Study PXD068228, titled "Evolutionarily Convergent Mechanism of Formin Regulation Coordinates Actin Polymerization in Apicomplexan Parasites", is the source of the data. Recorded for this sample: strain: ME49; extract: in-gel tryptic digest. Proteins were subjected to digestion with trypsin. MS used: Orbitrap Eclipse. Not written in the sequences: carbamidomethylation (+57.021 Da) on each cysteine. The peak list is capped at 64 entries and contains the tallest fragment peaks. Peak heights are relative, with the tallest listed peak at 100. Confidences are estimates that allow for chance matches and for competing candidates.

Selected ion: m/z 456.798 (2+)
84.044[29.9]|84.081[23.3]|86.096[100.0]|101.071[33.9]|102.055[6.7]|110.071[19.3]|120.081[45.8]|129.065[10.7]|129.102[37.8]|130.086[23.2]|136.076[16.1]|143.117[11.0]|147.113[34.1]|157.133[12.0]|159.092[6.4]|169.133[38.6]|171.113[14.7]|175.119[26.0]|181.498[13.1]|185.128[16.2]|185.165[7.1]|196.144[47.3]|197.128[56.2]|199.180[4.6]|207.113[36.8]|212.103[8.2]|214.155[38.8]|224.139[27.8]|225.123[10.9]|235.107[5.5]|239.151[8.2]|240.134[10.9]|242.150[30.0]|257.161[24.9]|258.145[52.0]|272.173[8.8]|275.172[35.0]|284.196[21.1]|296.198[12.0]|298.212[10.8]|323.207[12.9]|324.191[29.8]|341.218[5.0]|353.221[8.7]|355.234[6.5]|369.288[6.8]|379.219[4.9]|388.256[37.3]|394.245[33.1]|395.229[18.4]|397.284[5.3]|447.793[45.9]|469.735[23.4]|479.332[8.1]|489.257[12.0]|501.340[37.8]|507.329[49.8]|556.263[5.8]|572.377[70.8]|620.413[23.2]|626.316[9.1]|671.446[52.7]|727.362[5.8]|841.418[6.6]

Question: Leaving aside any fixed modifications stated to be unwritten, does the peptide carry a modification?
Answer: No, none to report.

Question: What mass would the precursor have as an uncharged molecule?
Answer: Subtract 1.00728 from the m/z and multiply the result by 2: 911.581 Da.

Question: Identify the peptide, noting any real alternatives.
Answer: QLVALLQK
Assignment confidence: 99%

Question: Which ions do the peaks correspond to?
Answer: 84.044 [imm(Q-NH3)] | 84.081 [imm(K-NH3)] | 86.096 [imm(L/I)] | 101.071 [a1+] | 129.102 [y1-H2O+] | 130.086 [y1-NH3+] | 143.117 [VA-CO internal] | 147.113 [y1+] | 157.133 [AL-CO internal] | 171.113 [VA internal] | 185.128 [AL internal] | 214.155 [a2+] | 224.139 [b2-H2O+] | 225.123 [b2-NH3+] | 242.150 [b2+] | 257.161 [y2-H2O+] | 258.145 [y2-NH3+] | 275.172 [y2+] | 284.196 [LVA internal] | 298.212 [ALL internal] | 323.207 [b3-H2O+] | 324.191 [b3-NH3+] | 341.218 [b3+] | 355.234 [LLQ internal] | 388.256 [y3+] | 394.245 [b4-H2O+] | 395.229 [b4-NH3+] | 397.284 [LVAL internal] | 447.793 [prec-H2O++] | 501.340 [y4+] | 507.329 [b5-H2O+] | 572.377 [y5+] | 620.413 [b6-H2O+] | 671.446 [y6+]

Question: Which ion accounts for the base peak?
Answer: The signal at m/z 86.096 is annotated imm(L/I): the immonium ion of leucine or isoleucine.